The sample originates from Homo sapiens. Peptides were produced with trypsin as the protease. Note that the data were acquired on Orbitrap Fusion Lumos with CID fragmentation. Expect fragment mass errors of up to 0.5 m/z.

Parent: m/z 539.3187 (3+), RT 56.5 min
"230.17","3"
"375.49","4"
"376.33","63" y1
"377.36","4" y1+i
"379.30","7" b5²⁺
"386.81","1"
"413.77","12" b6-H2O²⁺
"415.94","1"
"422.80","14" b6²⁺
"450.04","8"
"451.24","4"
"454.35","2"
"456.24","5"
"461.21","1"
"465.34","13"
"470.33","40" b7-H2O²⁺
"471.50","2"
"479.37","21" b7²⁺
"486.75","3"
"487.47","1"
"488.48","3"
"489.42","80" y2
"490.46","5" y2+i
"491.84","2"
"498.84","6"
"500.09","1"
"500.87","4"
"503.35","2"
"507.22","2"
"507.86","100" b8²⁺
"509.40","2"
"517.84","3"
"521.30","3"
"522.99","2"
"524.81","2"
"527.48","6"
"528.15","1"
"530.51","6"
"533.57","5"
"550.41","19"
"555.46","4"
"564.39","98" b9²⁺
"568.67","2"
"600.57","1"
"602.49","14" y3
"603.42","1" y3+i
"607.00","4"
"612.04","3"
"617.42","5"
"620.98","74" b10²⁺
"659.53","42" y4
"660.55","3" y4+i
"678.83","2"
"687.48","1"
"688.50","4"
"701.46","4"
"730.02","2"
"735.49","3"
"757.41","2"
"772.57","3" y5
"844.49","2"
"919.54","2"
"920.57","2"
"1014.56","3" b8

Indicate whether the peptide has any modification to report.
Affirmative: a TMT 6/10/11-plex tag on the N-terminus and a TMT 6/10/11-plex tag on K11.

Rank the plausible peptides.
* (tmt)-SHSSESLGILK(tmt) [confident]

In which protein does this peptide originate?
NGFI-A-binding protein 1 (NAB1, Q13506), residues 455 to 465.

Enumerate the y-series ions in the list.
y1, y2, y3, y4 and y5.

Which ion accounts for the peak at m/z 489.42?
At m/z 489.42 the ion is y2, which denotes the last 2 residues (LK), charge 1+.

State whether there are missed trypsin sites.
No site was missed.